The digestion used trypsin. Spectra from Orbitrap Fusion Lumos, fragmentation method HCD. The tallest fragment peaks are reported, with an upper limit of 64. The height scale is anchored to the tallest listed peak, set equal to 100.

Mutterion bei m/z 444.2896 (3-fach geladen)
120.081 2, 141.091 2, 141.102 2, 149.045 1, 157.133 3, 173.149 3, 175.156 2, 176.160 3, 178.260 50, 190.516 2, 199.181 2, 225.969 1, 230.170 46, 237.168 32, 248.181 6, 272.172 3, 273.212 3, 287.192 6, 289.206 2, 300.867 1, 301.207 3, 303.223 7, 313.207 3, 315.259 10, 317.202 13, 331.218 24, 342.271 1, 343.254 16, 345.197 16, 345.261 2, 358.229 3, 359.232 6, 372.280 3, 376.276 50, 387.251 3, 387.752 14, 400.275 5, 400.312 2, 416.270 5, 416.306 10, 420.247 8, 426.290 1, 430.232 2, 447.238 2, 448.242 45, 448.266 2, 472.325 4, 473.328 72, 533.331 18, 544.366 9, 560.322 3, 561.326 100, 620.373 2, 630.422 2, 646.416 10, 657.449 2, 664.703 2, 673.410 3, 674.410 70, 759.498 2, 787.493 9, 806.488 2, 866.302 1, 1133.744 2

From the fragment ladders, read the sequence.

Converting the precursor at m/z 444.2896 (3+) to neutral mass gives 1329.847 Da.

For the y series, read from the C-terminus and start from water plus a proton (19.018):
y1 376.276: +357.258 = K(+229.16)
y2 473.328: +97.052 = P
y3 544.366: +71.038 = A
y4 657.449: +113.083 = L/I
The last y ion falls 673.41 short of MH+, which corresponds to a gap, not read here

b series (read from the N-terminus; start 1.007, a proton):
b1 317.202: +316.195 = S with the terminal +229.16
b2 448.242: +131.040 = M
b3 561.326: +113.084 = L/I
b4 674.410: +113.084 = L/I
b5 787.493: +113.083 = L/I
What remains between the final b ion and the whole peptide (MH+, less water)? 525.35 = a gap, not read here

The match is the peptide [TMT6plex]-SMLLLAPK[TMT6plex]. Its calculated mass is 1329.846 Da. Telling L from I takes more than these masses.

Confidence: almost certain, 99%
Fragment matches:
| m/z | ion |
|---|---|
| 561.326 | b3 |
| 473.328 | y2 |
| 674.410 | b4 |
| 376.276 | y1 |
| 230.170 | whole tag |
| 448.242 | b2 |
| 237.168 | y2++ |
| 533.331 | a3 |
| 317.202 | b1 |
| 646.416 | a4 |
| 544.366 | y3 |
| 787.493 | b5 |
| 420.247 | a2 |
| 759.498 | a5 |
| 430.232 | b2-H2O |
| 289.206 | a1 |
| 657.449 | y4 |